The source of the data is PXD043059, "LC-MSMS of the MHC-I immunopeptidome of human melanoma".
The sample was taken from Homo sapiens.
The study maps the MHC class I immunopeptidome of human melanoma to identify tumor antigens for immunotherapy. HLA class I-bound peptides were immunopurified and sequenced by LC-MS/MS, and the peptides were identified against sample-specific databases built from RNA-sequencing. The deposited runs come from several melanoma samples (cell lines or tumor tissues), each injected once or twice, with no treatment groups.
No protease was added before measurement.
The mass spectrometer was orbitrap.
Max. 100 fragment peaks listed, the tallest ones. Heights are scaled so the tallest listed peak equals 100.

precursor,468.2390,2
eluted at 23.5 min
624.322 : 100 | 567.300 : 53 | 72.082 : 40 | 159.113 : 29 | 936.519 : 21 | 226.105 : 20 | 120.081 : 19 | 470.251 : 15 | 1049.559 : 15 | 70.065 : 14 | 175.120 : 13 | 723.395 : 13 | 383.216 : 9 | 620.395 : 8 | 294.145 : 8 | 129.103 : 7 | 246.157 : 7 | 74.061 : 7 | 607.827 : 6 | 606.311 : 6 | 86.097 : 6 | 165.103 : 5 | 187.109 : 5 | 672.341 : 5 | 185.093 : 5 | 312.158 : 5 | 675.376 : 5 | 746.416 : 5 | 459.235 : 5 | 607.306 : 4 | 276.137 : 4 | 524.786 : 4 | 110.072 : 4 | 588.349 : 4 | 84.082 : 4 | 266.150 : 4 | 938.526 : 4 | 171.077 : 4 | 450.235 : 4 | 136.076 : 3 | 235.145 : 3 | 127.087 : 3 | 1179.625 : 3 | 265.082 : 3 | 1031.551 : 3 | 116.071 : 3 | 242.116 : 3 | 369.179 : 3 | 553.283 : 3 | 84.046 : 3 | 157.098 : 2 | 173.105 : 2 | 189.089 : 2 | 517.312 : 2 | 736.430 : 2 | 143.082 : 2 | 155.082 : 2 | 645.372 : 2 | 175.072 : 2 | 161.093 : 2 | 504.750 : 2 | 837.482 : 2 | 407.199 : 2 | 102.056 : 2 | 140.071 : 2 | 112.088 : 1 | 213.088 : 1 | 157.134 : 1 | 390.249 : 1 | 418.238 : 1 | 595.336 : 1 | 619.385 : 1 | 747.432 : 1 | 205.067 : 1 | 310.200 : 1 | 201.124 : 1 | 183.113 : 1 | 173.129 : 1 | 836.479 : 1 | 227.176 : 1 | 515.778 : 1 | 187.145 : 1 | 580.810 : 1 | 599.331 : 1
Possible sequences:
#1 (-17.03)-QTVGPSHAR, 99%
Chemical formula: C39H62N14O13 | Precursor mass error: +1.5 ppm | Share of listed intensity explained: 58% | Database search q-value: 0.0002 | Protein: Ribonuclease 3 (DROSHA, Q9NRR4) | Observed mass: 934.463 Da
Annotated peaks: 175.12 (y1 +R); 246.16 (y2 +A); 383.22 (y3 +H); 470.25 (y4 +S); 567.30 (y5 +P); 624.32 (y6 +G); 723.40 (y7 +V); 213.09 (b2 +(-17.03)-QT); 312.16 (b3 +V); 369.18 (b4 +G); 606.31 (y6-H2O); 607.31 (y6-NH3); 294.15 (b3-H2O); 84.05 (a1); 185.09 (a2); 459.24 (precursor-H2O++); 127.09 (int(GP-CO)); 129.10 (int(VG-CO)); 155.08 (int(GP)); 157.10 (int(VG)); 173.13 (int(TV-CO)); 183.11 (int(TV-H2O)); 201.12 (int(TV)); 242.12 (int(GPS)); 70.07 (Imm-P); 72.08 (Imm-V); 74.06 (Imm-T); 110.07 (Imm-H); 112.09 (Imm-R-NH3)